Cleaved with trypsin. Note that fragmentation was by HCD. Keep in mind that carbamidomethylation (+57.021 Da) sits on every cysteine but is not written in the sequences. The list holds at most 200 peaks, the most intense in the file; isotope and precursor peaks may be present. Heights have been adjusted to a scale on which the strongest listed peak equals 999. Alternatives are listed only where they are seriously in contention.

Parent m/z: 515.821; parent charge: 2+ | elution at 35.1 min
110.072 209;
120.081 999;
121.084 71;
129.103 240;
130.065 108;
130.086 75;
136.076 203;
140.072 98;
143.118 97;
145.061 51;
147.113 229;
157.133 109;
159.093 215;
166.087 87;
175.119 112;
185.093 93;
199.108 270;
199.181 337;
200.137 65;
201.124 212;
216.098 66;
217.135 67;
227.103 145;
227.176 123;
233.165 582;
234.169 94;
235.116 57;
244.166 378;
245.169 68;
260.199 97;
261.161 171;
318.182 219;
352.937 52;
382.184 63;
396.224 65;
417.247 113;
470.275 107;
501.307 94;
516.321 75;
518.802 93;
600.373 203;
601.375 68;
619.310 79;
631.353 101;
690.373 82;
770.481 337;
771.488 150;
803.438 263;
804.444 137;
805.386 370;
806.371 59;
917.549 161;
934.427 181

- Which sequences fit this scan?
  {"LFGIVGSIPK": "99%"}

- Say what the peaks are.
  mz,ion
120.081,imm F
121.084,imm F 13C
129.103,y1-H2O
130.086,y1-NH3
145.061,internal GS
147.113,y1
201.124,internal SI
233.165,a2
234.169,a2 13C
244.166,y2
245.169,y2 13C
261.161,b2
318.182,b3
501.307,y5
600.373,y6
601.375,y6 13C
770.481,y8
771.488,y8 13C
917.549,y9

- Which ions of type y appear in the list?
  y1, y2, y5, y6, y8 and y9.

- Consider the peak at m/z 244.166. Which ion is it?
  m/z 244.166 is y2: the last 2 residues (PK), charge 1+.